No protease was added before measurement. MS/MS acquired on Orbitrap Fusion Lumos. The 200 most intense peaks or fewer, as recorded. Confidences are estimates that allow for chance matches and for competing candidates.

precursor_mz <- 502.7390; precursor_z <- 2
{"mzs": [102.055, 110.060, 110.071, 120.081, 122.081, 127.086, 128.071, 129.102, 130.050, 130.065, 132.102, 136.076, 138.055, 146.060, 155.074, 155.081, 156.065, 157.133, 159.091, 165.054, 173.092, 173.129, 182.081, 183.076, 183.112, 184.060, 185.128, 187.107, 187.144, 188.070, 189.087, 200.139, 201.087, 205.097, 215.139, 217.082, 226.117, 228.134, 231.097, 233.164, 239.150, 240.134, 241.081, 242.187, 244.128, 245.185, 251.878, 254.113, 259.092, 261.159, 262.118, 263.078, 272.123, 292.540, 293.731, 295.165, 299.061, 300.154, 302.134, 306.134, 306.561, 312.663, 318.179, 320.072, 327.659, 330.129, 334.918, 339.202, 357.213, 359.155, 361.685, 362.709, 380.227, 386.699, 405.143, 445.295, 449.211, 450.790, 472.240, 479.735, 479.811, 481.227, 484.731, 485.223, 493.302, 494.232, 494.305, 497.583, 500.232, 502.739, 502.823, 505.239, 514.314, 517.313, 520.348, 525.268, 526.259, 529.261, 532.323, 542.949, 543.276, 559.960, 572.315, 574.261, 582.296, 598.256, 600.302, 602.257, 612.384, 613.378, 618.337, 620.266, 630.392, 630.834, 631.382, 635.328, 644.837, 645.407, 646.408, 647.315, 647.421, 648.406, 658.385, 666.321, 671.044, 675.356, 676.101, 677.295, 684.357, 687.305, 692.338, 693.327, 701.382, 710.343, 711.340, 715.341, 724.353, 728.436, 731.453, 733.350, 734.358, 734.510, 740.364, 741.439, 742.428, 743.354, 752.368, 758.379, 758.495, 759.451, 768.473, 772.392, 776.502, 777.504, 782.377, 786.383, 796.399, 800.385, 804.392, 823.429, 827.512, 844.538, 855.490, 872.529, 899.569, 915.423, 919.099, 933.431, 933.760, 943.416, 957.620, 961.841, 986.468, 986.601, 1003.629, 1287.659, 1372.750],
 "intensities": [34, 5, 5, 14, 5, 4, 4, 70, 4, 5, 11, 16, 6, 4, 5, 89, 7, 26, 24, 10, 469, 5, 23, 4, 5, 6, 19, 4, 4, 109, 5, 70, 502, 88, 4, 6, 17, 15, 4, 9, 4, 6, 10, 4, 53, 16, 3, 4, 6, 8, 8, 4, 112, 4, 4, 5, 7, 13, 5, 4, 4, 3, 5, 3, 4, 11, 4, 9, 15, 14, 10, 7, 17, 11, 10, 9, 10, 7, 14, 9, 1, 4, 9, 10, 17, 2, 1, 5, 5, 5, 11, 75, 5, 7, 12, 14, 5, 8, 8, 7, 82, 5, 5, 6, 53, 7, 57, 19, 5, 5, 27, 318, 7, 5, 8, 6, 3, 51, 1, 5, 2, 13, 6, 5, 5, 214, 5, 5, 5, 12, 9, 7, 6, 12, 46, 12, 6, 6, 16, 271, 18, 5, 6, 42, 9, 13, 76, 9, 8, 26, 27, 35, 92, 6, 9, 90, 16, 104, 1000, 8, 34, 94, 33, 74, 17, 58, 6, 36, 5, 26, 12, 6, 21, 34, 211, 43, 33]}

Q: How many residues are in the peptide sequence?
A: Residues: 9.

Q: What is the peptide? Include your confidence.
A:
1. AEALDKDGW 0.99

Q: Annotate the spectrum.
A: 102.055: immonium E, 157.133: int. AL-CO, 159.091: immonium W, 173.092: a2, 183.076: b2-H2O, 185.128: int. AL, 201.087: b2, 205.097: y1, 244.128: a3, 254.113: b3-H2O, 262.118: y2, 272.123: b3, 300.154: int. ALD, 357.213: int. LDK, 359.155: int. DKD, 472.240: a5, 500.232: b5, 502.739: prec++, 505.239: y4, 602.257: y5-H2O, 620.266: y5, 715.341: y6-H2O, 733.350: y6, 734.358: y6 isotope, 743.354: b7, 786.383: y7-H2O, 804.392: y7, 915.423: y8-H2O, 933.431: y8

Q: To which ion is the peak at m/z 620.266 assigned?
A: m/z 620.266: y5, the last 5 residues (DKDGW), charge 1+.

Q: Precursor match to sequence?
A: The computed m/z is 502.7378; the error is therefore +2.4 ppm.

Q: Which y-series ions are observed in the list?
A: y1, y2, y4, y5, y6, y7 and y8.

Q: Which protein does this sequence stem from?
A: Long-chain-fatty-acid--CoA ligase 1 (ACSL1, P33121), residues 527 to 535.